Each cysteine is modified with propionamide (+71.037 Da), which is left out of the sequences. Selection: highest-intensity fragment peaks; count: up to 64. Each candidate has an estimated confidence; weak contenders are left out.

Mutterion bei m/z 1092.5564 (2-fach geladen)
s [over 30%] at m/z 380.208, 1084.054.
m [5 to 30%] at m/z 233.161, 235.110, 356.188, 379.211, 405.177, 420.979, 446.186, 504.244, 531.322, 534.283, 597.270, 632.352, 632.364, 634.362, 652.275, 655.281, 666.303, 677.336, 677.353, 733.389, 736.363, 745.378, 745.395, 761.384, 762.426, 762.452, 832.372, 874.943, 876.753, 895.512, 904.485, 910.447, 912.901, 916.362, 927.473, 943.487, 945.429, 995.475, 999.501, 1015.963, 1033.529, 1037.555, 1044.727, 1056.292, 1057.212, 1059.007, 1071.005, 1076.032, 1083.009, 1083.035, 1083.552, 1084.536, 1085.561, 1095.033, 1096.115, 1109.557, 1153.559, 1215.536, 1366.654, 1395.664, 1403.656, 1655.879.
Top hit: VAEQTFIKDDYLETISSPK [0.90]
Chemical formula: C98H154N22O34 | Matched intensity: 18% | Cleavages seen: 5 of 18 | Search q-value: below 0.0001 | From protein: SH3-containing GRB2-like protein 3-interacting protein 1 (SGIP1, Q9BQI5) | Protein's organism: Homo sapiens | Residues whose order the peaks leave open: V1-T5, F6-D10, Y11-E13, I15-S16, S17-K19
Peak identities: 531.322 (y5); 632.364 (y6); 874.943 (b15-18(2+)); 927.473 (b16(2+)); 1037.555 (y9); 1083.552 (parent-18(2+)); 1084.054 (parent-17(2+)); 1655.879 (y14)

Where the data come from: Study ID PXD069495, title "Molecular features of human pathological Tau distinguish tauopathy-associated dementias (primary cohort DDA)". Sample species: Homo sapiens. The sample: material: cerebral cortex; clinical group: chronic traumatic encephalopathy; extract: sarkosyl-insoluble fraction. Proteolysis was carried out with trypsin. Recorded on timsTOF Pro.